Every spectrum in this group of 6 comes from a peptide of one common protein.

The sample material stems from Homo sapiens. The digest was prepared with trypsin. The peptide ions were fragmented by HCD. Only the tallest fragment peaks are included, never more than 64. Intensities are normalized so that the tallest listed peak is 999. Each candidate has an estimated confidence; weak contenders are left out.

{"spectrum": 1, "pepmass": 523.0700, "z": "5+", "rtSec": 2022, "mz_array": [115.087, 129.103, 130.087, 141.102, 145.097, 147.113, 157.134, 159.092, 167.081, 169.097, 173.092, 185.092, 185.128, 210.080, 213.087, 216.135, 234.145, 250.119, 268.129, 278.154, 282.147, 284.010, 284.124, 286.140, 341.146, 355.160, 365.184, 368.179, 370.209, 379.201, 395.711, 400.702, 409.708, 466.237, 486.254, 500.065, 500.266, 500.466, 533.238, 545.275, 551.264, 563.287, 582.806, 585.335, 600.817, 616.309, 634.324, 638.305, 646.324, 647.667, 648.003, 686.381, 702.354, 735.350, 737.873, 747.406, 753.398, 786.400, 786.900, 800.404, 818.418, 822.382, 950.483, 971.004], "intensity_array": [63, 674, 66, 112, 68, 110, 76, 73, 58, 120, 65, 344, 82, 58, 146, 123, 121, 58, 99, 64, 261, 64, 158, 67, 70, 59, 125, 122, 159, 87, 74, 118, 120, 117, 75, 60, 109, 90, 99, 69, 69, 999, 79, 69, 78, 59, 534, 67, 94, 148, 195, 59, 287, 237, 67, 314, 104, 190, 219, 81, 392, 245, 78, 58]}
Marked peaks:
  129.103 y1-H2O
  130.087 y1-NH3
  147.113 y1
  159.092 imm W
  185.092 a2
  213.087 b2
  216.135 y2-H2O
  234.145 y2
  284.124 b3
  341.146 PEN internal
  355.160 b4
  365.184 y3
  368.179 y6^2+
  370.209 KPSG internal
  500.065 y24^5+
  500.266 y24^5+ M+1
  500.466 y24^5+ M+2
  551.264 y4
  647.667 y18^3+
  648.003 y18^3+ M+1
  702.354 y12^2+
  735.350 y6
  737.873 y13^2+
  786.400 y14^2+
  786.900 y14^2+ M+1
  822.382 y7
  950.483 y8
  971.004 y18^2+
Matches:
  DPAATSKPSGKPAPENLKSPSWMSK (prob. 99%)

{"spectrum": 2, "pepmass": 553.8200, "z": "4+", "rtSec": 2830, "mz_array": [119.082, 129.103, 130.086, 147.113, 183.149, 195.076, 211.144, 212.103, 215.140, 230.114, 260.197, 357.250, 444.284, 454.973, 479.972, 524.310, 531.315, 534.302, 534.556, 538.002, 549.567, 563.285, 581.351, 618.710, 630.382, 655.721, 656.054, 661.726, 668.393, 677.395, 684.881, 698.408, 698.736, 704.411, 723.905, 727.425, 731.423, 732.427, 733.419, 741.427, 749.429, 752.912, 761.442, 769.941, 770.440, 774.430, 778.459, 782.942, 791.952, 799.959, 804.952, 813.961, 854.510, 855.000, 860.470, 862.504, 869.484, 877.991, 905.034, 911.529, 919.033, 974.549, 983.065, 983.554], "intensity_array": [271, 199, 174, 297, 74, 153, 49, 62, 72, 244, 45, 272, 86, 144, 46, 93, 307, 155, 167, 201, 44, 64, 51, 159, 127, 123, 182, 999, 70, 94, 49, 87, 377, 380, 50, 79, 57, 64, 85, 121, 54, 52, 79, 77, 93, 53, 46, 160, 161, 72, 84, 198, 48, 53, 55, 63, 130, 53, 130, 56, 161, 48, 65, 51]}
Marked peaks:
  129.103 y1-H2O
  130.086 y1-NH3
  147.113 y1
  183.149 PL-CO internal
  211.144 PL internal
  212.103 b2-H2O
  215.140 LT internal
  230.114 b2
  260.197 y2
  357.250 y3
  444.284 y4
  531.315 y5
  538.002 y15^3+
  549.567 precursor-NH3^4+
  618.710 y17^3+
  630.382 y6
  661.726 y18^3+
  684.881 b12^2+
  704.411 y19^3+
  731.423 y7
  732.427 b13-H2O^2+
  741.427 b13^2+
  782.942 b14-H2O^2+
  791.952 b14^2+
  862.504 y16-NH3^2+
Matches:
  TQEIETRLRLAGLTVSSPLK (prob. 90%)

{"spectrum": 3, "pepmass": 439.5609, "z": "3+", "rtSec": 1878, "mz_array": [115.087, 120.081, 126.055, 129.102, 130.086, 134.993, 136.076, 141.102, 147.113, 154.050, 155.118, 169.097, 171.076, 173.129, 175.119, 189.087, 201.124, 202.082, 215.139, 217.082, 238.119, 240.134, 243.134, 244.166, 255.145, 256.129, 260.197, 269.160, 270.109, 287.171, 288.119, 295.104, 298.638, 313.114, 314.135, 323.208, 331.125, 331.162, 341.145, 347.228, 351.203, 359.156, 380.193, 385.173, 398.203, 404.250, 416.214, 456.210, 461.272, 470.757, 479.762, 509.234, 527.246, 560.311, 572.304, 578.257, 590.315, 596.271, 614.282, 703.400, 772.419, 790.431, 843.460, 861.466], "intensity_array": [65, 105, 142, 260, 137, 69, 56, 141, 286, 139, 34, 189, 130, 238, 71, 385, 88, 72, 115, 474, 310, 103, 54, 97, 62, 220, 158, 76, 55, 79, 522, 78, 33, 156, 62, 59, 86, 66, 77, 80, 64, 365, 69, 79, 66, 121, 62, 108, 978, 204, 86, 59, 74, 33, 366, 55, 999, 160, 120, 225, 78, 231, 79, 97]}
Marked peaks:
  129.102 y1-H2O
  130.086 y1-NH3
  141.102 AP-CO internal
  147.113 y1
  169.097 AP internal
  173.129 SL-CO internal
  189.087 a2
  201.124 SL internal
  202.082 GGS internal
  215.139 LE-CO internal
  217.082 b2
  238.119 PAS-H2O internal
  240.134 AAP internal
  243.134 LE internal
  256.129 PAS internal
  260.197 y2
  270.109 b3-H2O
  288.119 b3
  331.125 EGGS internal
  331.162 a4
  341.145 b4-H2O
  347.228 y3
  359.156 b4
  404.250 y4
  456.210 b5
  461.272 y5
  470.757 y10-H2O^2+
  479.762 y10^2+
  509.234 b6-H2O
  527.246 b6
  572.304 y6-H2O
  590.315 y6
  596.271 b7-H2O
  614.282 b7
  703.400 y7
  772.419 y8-H2O
  790.431 y8
  843.460 y9-H2O
  861.466 y9
Matches:
  SEAAPASLEGGSLK (prob. 99%)

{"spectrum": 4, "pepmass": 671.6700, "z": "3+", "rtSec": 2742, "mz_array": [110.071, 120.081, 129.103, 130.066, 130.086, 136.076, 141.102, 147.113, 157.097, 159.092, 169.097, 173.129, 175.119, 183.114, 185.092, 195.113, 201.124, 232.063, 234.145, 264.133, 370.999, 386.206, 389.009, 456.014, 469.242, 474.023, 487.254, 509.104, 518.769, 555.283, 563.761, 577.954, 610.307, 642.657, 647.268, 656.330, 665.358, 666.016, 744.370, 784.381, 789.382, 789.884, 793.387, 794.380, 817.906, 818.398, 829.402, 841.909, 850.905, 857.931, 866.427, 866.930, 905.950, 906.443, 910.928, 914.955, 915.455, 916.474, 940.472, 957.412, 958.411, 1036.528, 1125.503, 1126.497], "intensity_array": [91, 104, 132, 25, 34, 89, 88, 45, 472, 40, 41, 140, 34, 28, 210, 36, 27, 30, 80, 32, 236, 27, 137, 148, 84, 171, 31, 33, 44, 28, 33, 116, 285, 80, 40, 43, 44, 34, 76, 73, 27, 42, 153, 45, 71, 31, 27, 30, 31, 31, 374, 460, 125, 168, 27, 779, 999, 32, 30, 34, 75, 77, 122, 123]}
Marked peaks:
  110.071 imm H
  120.081 imm F
  129.103 y1-H2O
  130.086 y1-NH3
  136.076 imm Y
  147.113 y1
  157.097 a2
  185.092 b2
  195.113 PP internal
  234.145 y2
  264.133 b3-H2O
  555.283 y5
  577.954 y14^3+
  610.307 y15^3+
  642.657 y16^3+
  656.330 y6
  744.370 y12^2+
  793.387 y7
  817.906 y13^2+
  818.398 b7-H2O
  866.427 y14^2+
  866.930 y14^2+ M+1
  905.950 y15-H2O^2+
  906.443 y15-NH3^2+
  914.955 y15^2+
  915.455 y15^2+ M+1
Matches:
  SPPPFFYRLDHTSSFSK (prob. 99%)

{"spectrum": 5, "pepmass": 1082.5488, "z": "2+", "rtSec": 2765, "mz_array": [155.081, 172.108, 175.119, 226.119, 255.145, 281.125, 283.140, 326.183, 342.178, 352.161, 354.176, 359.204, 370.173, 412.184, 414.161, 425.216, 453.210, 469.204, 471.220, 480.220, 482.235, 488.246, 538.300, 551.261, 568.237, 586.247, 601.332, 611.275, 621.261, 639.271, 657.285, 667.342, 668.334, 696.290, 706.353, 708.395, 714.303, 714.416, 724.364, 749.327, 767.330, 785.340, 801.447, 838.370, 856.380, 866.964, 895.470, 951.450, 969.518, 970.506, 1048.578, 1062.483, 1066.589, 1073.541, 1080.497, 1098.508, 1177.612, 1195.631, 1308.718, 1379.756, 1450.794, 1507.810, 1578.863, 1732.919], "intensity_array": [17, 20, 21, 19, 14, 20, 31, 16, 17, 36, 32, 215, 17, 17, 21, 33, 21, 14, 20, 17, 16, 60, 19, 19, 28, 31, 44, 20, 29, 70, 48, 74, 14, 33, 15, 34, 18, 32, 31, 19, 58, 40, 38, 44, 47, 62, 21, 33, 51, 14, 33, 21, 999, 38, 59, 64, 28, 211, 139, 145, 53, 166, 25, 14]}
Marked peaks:
  155.081 GP internal
  175.119 y1
  226.119 PGA internal
  283.140 GPGA internal
  342.178 y3-NH3
  354.176 PGAGA internal
  359.204 y3
  414.161 b5-H2O
  425.216 PGAGAA internal
  471.220 y4-NH3
  488.246 y4
  568.237 b7-H2O
  586.247 b7
  601.332 y5
  639.271 b8-H2O
  657.285 b8
  696.290 b9-H2O
  714.303 b9
  714.416 y6
  767.330 b10-H2O
  785.340 b10
  801.447 y7
  838.370 b11-H2O
  856.380 b11
  866.964 y18^2+
  895.470 y19^2+
  951.450 b12-H2O
  1048.578 y10-H2O
  1066.589 y10
  1073.541 precursor-H2O^2+
  1080.497 b13-H2O
  1098.508 b13
  1177.612 y11-H2O
  1195.631 y11
  1308.718 y12
  1379.756 y13
  1450.794 y14
  1507.810 y15
  1732.919 y18
Matches:
  ADTSGPGAGAALEPPASLLEPSR (prob. 99%)

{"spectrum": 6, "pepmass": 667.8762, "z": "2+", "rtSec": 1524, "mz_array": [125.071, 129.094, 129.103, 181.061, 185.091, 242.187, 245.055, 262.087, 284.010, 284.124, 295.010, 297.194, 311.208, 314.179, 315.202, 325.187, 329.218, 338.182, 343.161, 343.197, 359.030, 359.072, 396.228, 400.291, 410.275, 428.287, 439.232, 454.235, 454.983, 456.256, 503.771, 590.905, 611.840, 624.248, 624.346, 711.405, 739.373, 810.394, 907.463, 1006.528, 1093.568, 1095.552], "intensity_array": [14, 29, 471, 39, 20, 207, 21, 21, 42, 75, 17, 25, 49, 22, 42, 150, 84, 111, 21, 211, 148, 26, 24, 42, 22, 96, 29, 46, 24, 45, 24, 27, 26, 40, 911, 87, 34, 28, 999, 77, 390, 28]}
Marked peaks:
  185.091 PS internal
  242.187 b2
  284.124 PAD internal
  297.194 KSV-H2O internal
  311.208 b3-H2O
  315.202 KSV internal
  329.218 b3
  400.291 a4
  410.275 b4-H2O
  428.287 b4
  439.232 y4-NH3
  454.235 y9^2+
  456.256 y4
  503.771 y10^2+
  624.346 y6
  711.405 b7
  739.373 y7
  907.463 y9
  1006.528 y10
  1093.568 y11
Matches:
  LKSVPADPAPPSR (prob. 99%)

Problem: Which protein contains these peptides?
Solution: Protein phosphatase Slingshot homolog 1 (SSH1, Q8WYL5).

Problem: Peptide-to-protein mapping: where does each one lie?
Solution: ADTSGPGAGAALEPPASLLEPSR (723-745), LKSVPADPAPPSR (832-844), SEAAPASLEGGSLK (883-896), SPPPFFYRLDHTSSFSK (897-913), TQEIETRLRLAGLTVSSPLK (955-974), DPAATSKPSGKPAPENLKSPSWMSK (1024-1048).

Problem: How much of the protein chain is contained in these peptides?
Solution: Residue count: 112 covered of 1049 total (11%).